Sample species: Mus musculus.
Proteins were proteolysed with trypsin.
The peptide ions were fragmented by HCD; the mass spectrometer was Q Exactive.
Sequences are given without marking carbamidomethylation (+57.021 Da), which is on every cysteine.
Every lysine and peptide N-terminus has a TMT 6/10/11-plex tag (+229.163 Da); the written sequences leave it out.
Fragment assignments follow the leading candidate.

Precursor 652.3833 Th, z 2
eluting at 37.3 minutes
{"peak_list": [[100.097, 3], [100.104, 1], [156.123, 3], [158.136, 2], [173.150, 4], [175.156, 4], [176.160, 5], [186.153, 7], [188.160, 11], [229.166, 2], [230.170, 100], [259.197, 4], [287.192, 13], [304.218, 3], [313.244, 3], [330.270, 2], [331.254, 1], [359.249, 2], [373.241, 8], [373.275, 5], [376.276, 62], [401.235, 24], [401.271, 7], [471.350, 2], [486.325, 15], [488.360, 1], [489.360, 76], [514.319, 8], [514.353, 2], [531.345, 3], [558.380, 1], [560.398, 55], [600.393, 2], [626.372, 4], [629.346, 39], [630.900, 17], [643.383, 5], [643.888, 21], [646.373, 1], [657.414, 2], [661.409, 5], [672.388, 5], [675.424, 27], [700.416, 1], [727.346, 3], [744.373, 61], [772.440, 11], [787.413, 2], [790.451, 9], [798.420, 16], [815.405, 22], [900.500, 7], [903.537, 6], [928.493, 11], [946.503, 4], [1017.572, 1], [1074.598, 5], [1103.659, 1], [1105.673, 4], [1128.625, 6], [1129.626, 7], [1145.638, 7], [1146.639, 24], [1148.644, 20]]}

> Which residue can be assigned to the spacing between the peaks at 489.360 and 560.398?
The gap amounts to 71.038; the matching residue is alanine (A) at residue mass 71.037.

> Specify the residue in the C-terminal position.
K, lysine.

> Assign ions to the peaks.
y1 +K (376.276), y2 +L (489.360), y3 +A (560.398), y4 +D (675.424), y5 +D (790.451), y6 +L (903.537), y7 +N (1017.572), b1 +G (287.192), b2 +N (401.235), b3 +L (514.319), b4 +D (629.346), b5 +D (744.373), b6 +A (815.405), b7 +L (928.493), y1-NH3 (359.249), y2-H2O (471.350), y4-H2O (657.414), y5-H2O (772.440), b5-NH3 (727.346), a1 (259.197), a2 (373.241), a3 (486.325), a6 (787.413), a7 (900.500), precursor-H2O++ (643.383), cleaved tag (230.170)

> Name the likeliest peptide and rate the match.
* GNLDDALK, very strong